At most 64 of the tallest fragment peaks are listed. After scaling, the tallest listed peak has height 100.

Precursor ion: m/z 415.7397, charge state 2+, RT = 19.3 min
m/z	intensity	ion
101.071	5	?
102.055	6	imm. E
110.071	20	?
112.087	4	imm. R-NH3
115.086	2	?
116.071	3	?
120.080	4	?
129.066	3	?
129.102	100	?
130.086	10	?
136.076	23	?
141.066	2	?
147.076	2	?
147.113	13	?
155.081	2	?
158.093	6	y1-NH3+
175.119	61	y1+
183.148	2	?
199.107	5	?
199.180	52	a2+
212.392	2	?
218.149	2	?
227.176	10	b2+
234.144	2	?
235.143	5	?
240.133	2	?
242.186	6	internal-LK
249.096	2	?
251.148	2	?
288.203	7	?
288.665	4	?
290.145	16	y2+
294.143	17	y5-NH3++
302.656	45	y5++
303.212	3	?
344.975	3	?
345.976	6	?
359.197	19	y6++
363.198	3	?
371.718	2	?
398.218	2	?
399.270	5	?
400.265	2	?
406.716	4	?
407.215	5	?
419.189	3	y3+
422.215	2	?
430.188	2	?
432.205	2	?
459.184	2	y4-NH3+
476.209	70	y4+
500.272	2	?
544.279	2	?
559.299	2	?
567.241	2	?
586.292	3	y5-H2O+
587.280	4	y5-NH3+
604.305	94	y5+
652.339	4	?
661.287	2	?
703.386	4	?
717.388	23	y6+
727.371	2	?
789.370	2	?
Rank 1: LLKGEDR
Est. probability: 99%
Elemental formula: C35H63N11O12; Monoisotopic mass: 829.4658 Da; Precursor mass error: -1.1 ppm; Intensity explained: 61%; Bonds covered: 6 of 6; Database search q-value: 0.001

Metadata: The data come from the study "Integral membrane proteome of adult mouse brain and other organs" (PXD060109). Biological source: Mus musculus. Recorded for this sample: genotype: wild type; material: forebrain; extract: integral membrane fraction (carbonate-extracted); time: adult. Proteolysis was carried out with trypsin.